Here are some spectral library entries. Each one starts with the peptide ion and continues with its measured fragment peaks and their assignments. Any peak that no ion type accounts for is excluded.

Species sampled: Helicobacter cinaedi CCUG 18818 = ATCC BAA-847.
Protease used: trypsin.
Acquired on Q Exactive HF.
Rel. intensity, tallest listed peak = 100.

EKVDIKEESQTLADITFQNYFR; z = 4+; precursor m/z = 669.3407
(101.071 9) (imm. Q)
(120.081 100) (imm. F)
(136.076 15) (imm. Y)
(175.119 24) (y1+)
(187.144 10) (internal TL-CO)
(197.129 7) (internal TL-H2O)
(215.138 11) (internal TL)
(216.098 7) (internal SQ)
(240.134 36) (b2-H2O+)
(258.145 9) (b2+)
(276.134 11) (internal FQ)
(300.156 8) (internal LAD)
(322.188 18) (y2+)
(339.202 8) (b3-H2O+)
(357.213 12) (b3+)
(401.202 12) (internal TLAD)
(454.229 12) (b4-H2O+)
(472.238 9) (b4+)
(485.251 20) (y3+)
(567.314 40) (b5-H2O+)
(582.266 10) (y4-NH3+)
(585.327 11) (b5+)
(599.293 72) (y4+)
(635.321 15) (b11-H2O++)
(644.327 13) (b11++)
(691.862 9) (b12-H2O++)
(700.862 7) (b12++)
(710.327 27) (y5-NH3+)
(727.352 92) (y5+)
(784.895 14) (b14-H2O++)
(785.394 15) (b14-H2O++ isotope)
(793.898 31) (b14++)
(857.392 7) (y6-NH3+)
(874.420 81) (y6+)
(958.446 9) (y7-NH3+)
(975.467 44) (y7+)
(1186.585 7) (b10+)
(1203.576 7) (y9+)
Certainty: secure, 99%

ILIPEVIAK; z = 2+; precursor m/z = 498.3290
(129.102 30) (y1-H2O+)
(130.086 7) (y1-NH3+)
(147.112 18) (y1+)
(199.108 4) (internal PE-CO)
(199.181 100) (a2+)
(201.124 4) (y2-NH3+)
(211.144 3) (internal IP)
(218.151 10) (y2+)
(227.103 27) (internal PE)
(227.175 88) (b2+)
(229.118 4) (internal EV)
(326.171 58) (internal PEV)
(328.703 15) (y6++)
(331.234 15) (y3+)
(340.188 6) (internal IPE)
(385.247 3) (y7++)
(430.303 16) (y4+)
(439.256 29) (internal IPEV)
(510.292 16) (internal PEVIA)
(559.344 7) (y5+)
(656.398 96) (y6+)
(769.481 28) (y7+)
(882.561 7) (y8+)
Certainty: secure, 99%

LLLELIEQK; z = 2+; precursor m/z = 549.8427
(101.071 1) (imm. Q)
(102.055 2) (imm. E)
(129.103 12) (y1-H2O+)
(130.086 5) (y1-NH3+)
(147.113 11) (y1+)
(199.180 100) (a2+)
(215.138 18) (internal LE-CO)
(227.175 56) (b2+)
(243.134 35) (internal LE)
(257.161 10) (y2-H2O+)
(258.145 16) (y2-NH3+)
(275.171 18) (y2+)
(338.207 3) (internal LLE-H2O)
(340.259 5) (b3+)
(356.218 29) (internal LLE)
(371.193 5) (internal IEQ)
(386.203 30) (y3-H2O+)
(404.213 18) (y3+)
(441.308 4) (a4+)
(469.302 12) (b4+)
(485.262 8) (internal ELIE)
(517.298 20) (y4+)
(582.387 3) (b5+)
(630.381 28) (y5+)
(741.416 8) (y6-H2O+)
(759.422 33) (y6+)
(855.485 4) (y7-NH3+)
(872.508 53) (y7+)
(985.590 6) (y8+)
Certainty: secure, 99%

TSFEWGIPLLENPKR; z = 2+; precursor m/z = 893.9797
(120.081 13) (imm. F)
(159.092 4) (imm. W)
(161.092 1) (a2+)
(171.076 1) (b2-H2O+)
(175.119 4) (y1+)
(183.149 1) (internal IP-CO)
(189.087 3) (b2+)
(207.113 1) (internal SF-CO)
(211.144 1) (internal IP)
(226.155 1) (internal PK)
(235.108 2) (internal SF)
(244.109 3) (internal WG)
(249.124 2) (internal FE-CO)
(277.118 7) (internal FE)
(298.118 2) (internal EW-H2O)
(316.129 1) (internal EW)
(318.145 10) (b3-H2O+)
(336.155 3) (b3+)
(364.149 2) (internal SFE)
(373.150 2) (internal EWG)
(383.238 1) (y3-NH3+)
(400.266 4) (y3+)
(437.204 2) (a4+)
(447.183 2) (b4-H2O+)
(463.198 2) (internal FEW)
(465.198 6) (b4+)
(483.791 4) (y8++)
(497.284 2) (y4-NH3+)
(514.310 8) (y4+)
(520.219 3) (internal FEWG)
(567.316 2) (internal PLLEN)
(623.281 1) (a5+)
(633.268 1) (b5-H2O+)
(643.354 4) (y5+)
(651.279 2) (b5+)
(680.301 1) (a6+)
(690.289 5) (b6-H2O+)
(708.299 7) (b6+)
(756.435 5) (y6+)
(803.365 2) (b7-H2O+)
(821.380 2) (b7+)
(869.521 3) (y7+)
(949.547 5) (y8-NH3+)
(966.573 100) (y8+)
(1079.659 7) (y9+)
(1119.661 1) (y10-NH3+)
(1136.680 30) (y10+)
(1322.758 13) (y11+)
(1451.797 3) (y12+)
Certainty: secure, 99%

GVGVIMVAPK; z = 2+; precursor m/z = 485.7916
(129.102 100) (a2+)
(130.086 22) (y1-NH3+)
(147.113 34) (y1+)
(157.097 57) (b2+)
(214.119 18) (b3+)
(226.156 6) (y2-H2O+)
(244.166 36) (y2+)
(285.193 7) (a4+)
(313.189 6) (b4+)
(315.202 15) (y3+)
(344.198 7) (internal VIM)
(414.271 7) (y4+)
(545.313 10) (y5+)
(658.398 23) (y6+)
(814.489 21) (y8+)
Certainty: secure, 99%